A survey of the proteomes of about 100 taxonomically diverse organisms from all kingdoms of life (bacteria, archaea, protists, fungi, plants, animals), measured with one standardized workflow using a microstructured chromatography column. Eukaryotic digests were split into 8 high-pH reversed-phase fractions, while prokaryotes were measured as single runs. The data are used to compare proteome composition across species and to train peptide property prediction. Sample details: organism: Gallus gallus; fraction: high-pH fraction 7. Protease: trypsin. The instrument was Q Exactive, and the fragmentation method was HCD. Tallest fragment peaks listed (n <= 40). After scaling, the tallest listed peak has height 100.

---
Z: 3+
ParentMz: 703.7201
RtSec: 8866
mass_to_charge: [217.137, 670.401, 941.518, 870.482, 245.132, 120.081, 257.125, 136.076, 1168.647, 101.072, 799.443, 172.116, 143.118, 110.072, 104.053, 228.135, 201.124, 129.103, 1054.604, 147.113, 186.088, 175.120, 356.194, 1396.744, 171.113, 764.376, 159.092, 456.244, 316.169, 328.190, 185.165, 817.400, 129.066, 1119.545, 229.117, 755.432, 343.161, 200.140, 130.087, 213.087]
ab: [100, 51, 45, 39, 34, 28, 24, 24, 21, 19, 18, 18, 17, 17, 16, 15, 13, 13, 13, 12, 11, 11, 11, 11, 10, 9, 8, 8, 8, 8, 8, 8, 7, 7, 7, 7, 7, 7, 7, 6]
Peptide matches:
#1 MIAGQVLDINLAAEPK(cam)VNR (prob. 70%)
Precursor neutral mass: 2108.138 Da
Labelled peaks:
- imm Q, 101.072
- imm M, 104.053
- internal-AG, 129.066
- y1, 175.120
- internal-GQ, 186.088
- internal-QV-28, 200.140
- internal-LD-28, 201.124
- a2, 217.137
- internal-QV, 228.135
- internal-LD, 229.117
- b2, 245.132
- internal-AGQ, 257.125
- b3, 316.169
- internal-VLD, 328.190
- internal-DIN, 343.161
- internal-AGQV, 356.194
- internal-QVLD, 456.244
- y5, 670.401
- y13^2, 755.432
- y6, 799.443
- y7, 870.482
- b9, 941.518
- y9, 1054.604
- b11, 1168.647